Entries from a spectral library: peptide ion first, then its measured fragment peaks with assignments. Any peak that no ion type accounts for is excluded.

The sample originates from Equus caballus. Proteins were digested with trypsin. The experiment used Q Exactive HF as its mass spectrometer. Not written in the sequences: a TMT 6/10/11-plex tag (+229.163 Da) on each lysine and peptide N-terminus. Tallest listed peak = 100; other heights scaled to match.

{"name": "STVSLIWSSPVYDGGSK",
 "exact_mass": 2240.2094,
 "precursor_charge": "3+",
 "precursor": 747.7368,
 "ms2": {"1172.649": [9.0, "b9-H2O"],"1138.593": [5.9, "y9"],"1103.629": [6.2, "b8"],"1051.561": [35.9, "y8"],"1016.597": [10.1, "b7"],"954.508": [11.4, "y7"],"855.440": [53.8, "y6"],"830.518": [92.2, "b6"],"802.521": [6.4, "a6"],"717.434": [100.0, "b5"],"699.423": [18.9, "b5-H2O"],"692.377": [48.5, "y5"],"689.439": [16.3, "a5"],"604.350": [47.6, "b4"],"586.339": [14.9, "b4-H2O"],"577.350": [75.6, "y4"],"526.284": [5.8, "y8++"],"520.329": [17.1, "y3"],"517.318": [15.0, "b3"],"475.217": [7.9, "internal PVYD"],"463.307": [15.8, "y2"],"418.249": [8.1, "b2"],"376.275": [45.7, "y1"],"272.124": [14.7, "internal SSP"],"230.170": [85.2, "intact tag"],"197.128": [26.7, "internal PV"],"185.092": [8.9, "internal SP"],"169.133": [46.4, "internal PV-CO"],"159.092": [90.3, "immonium W"],"157.097": [7.8, "internal SP-CO"],"136.076": [19.9, "immonium Y"]}}
Est. probability: 0.99

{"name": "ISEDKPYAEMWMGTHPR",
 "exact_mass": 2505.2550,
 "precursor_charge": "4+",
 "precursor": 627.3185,
 "ms2": {"1015.457": [7.1, "y8"],"884.418": [24.5, "y7"],"811.927": [26.1, "b10++"],"746.407": [100.0, "b9++"],"698.339": [56.2, "y6"],"681.886": [37.6, "b8++"],"674.355": [27.0, "b4"],"646.367": [32.3, "b7++"],"567.299": [65.8, "y5"],"559.328": [4.8, "b3"],"549.289": [5.0, "y5-H2O"],"516.310": [74.6, "b5++"],"510.278": [8.8, "y4"],"507.305": [6.5, "b5-H2O++"],"430.286": [4.3, "b2"],"427.175": [5.1, "internal MGTH"],"409.230": [9.1, "y3"],"343.254": [10.8, "b1"],"315.259": [6.3, "a1"],"296.135": [9.9, "internal GTH"],"272.171": [31.8, "y2"],"261.123": [4.5, "internal PY"],"255.145": [11.9, "y2-NH3"],"233.128": [8.3, "internal PY-CO"],"230.170": [57.5, "intact tag"],"175.119": [24.1, "y1"],"159.091": [97.2, "immonium W"],"136.076": [7.8, "immonium Y"],"110.071": [56.0, "immonium H"]}}
Est. probability: 0.99

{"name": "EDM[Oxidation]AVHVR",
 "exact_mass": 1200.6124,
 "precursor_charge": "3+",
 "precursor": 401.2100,
 "ms2": {"628.313": [14.5, "b4-CH4SO"],"621.275": [11.4, "b3"],"581.351": [4.6, "y5"],"557.276": [13.8, "b3-CH4SO"],"510.314": [15.1, "y4"],"474.239": [51.5, "b2"],"411.246": [48.5, "y3"],"394.219": [8.0, "y3-NH3"],"359.212": [26.7, "b1"],"331.218": [8.8, "a1"],"274.187": [16.9, "y2"],"230.170": [100.0, "intact tag"],"206.127": [21.9, "y3++"],"175.119": [44.9, "y1"],"158.092": [14.5, "y1-NH3"],"112.087": [9.8, "immonium R-NH3"],"110.072": [94.0, "immonium H"]}}
Est. probability: 0.99

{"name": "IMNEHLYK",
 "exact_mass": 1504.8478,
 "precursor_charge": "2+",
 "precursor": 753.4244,
 "ms2": {"1163.607": [16.9, "y7"],"1130.586": [8.5, "b7"],"1032.567": [8.8, "y6"],"967.523": [19.2, "b6"],"939.527": [3.9, "a6"],"918.525": [5.3, "y5"],"900.513": [2.2, "y5-H2O"],"854.438": [36.2, "b5"],"826.443": [12.9, "a5"],"789.481": [20.9, "y4"],"744.919": [7.8, "prec-NH3++"],"744.426": [4.1, "prec-H2O++"],"717.379": [28.5, "b4"],"689.385": [12.5, "a4"],"652.422": [24.8, "y3"],"588.337": [14.3, "b3"],"582.307": [2.8, "y7++"],"560.344": [3.2, "a3"],"539.339": [43.1, "y2"],"512.191": [4.8, "internal MNEH"],"494.235": [2.4, "internal NEHL"],"474.295": [16.0, "b2"],"427.723": [3.8, "b5++"],"381.151": [2.8, "internal NEH"],"376.275": [31.3, "y1"],"343.254": [31.1, "b1"],"315.259": [27.1, "a1"],"267.109": [2.9, "internal EH"],"251.150": [3.7, "internal HL"],"230.170": [100.0, "intact tag"],"136.076": [3.0, "immonium Y"],"110.072": [19.2, "immonium H"]}}
Est. probability: 0.99

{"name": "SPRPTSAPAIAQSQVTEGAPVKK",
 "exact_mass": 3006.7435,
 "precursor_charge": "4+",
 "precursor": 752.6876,
 "ms2": {"1406.795": [10.1, "b12"],"1287.804": [22.5, "y8"],"1278.736": [21.1, "b11"],"1250.744": [13.1, "a11"],"1207.699": [17.0, "b10"],"1186.755": [11.6, "y7"],"1179.706": [12.7, "a10"],"1094.616": [24.5, "b9"],"1057.713": [26.7, "y6"],"1000.693": [9.2, "y5"],"929.654": [73.2, "y4"],"926.526": [11.3, "b7"],"909.500": [10.7, "b7-NH3"],"901.032": [17.7, "y13++"],"898.530": [10.7, "a7"],"865.514": [13.3, "y12++"],"860.981": [19.9, "b15++"],"857.003": [13.2, "y12-NH3++"],"811.446": [39.3, "b14++"],"802.440": [18.6, "b14-H2O++"],"801.485": [48.4, "y11++"],"757.969": [18.9, "y10++"],"749.456": [12.5, "y10-NH3++"],"748.938": [17.5, "prec-NH3++++ 2nd isotope"],"748.689": [25.2, "prec-NH3++++ isotope"],"748.442": [16.5, "prec-NH3++++"],"748.190": [11.0, "prec-H2O++++"],"747.417": [35.5, "b13++"],"738.411": [21.0, "b13-H2O++"],"733.533": [14.5, "y2"],"703.901": [70.1, "b12++"],"693.940": [47.7, "y9++"],"644.405": [100.0, "y8++"],"639.872": [81.5, "b11++"],"604.353": [86.5, "b10++"],"593.882": [29.3, "y7++"],"547.812": [64.7, "b9++"],"529.360": [49.8, "y6++"],"512.293": [9.4, "b8++"],"500.849": [17.3, "y5++"],"465.331": [82.3, "y4++"],"463.766": [10.9, "b7++"],"376.275": [30.5, "y1"],"317.202": [11.3, "b1"],"288.119": [9.5, "internal TEG"],"230.170": [55.0, "intact tag"],"216.098": [23.2, "internal QS"],"200.103": [16.5, "internal AQ"],"169.097": [14.7, "internal AP"]}}
Est. probability: 0.99